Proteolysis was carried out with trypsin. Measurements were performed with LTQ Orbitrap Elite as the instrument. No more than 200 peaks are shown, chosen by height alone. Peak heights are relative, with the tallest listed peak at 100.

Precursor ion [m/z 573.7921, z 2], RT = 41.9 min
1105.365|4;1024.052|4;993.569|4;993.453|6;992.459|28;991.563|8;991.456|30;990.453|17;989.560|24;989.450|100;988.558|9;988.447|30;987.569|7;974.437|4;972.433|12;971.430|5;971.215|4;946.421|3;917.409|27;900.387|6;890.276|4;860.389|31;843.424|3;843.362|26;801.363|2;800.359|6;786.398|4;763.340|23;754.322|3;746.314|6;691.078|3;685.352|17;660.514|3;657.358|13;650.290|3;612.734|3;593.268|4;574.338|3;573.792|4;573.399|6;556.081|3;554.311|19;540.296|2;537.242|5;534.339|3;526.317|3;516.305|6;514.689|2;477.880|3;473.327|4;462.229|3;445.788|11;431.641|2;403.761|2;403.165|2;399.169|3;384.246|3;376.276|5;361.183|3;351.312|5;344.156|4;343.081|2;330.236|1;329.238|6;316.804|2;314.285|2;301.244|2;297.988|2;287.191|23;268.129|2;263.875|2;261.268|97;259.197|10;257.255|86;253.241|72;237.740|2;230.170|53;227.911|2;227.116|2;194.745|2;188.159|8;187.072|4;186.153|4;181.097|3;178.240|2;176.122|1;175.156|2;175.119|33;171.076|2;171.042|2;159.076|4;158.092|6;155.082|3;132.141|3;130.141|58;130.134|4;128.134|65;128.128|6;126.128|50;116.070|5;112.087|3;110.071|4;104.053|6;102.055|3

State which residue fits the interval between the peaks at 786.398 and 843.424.
A residue mass of 57.021, that of glycine (G), matches the observed gap of 57.026.

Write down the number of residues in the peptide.
Residues: 9.

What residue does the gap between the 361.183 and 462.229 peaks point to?
The spacing comes out at 101.046. That corresponds to threonine (T), residue mass 101.048.

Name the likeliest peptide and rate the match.
- [+229.1629]-GPP[+15.9949]GMTGER (confident)

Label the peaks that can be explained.
175.119 -> y(1); 361.183 -> y(3); 462.229 -> y(4); 593.268 -> y(5); 650.290 -> y(6); 763.340 -> y(7); 860.389 -> y(8); 287.191 -> b(1); 384.246 -> b(2); 554.311 -> b(4); 685.352 -> b(5); 786.398 -> b(6); 843.424 -> b(7); 158.092 -> y(1)-NH3; 344.156 -> y(3)-NH3; 746.314 -> y(7)-NH3; 843.362 -> y(8)-NH3; 259.197 -> a(1); 526.317 -> a(4); 657.358 -> a(5); 573.792 -> precursor(2+); 268.129 -> int. PP[+15.9949]G; 399.169 -> int. PP[+15.9949]GM; 403.165 -> int. P[+15.9949]GMT; 102.055 -> immonium E; 104.053 -> immonium M; 112.087 -> immonium R-NH3; 230.170 -> intact tag; 126.128 -> reporter ion; 128.128 -> reporter ion; 128.134 -> reporter ion; 130.134 -> reporter ion; 130.141 -> reporter ion; 176.122 -> y(1) M+1

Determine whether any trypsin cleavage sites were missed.
No site was missed.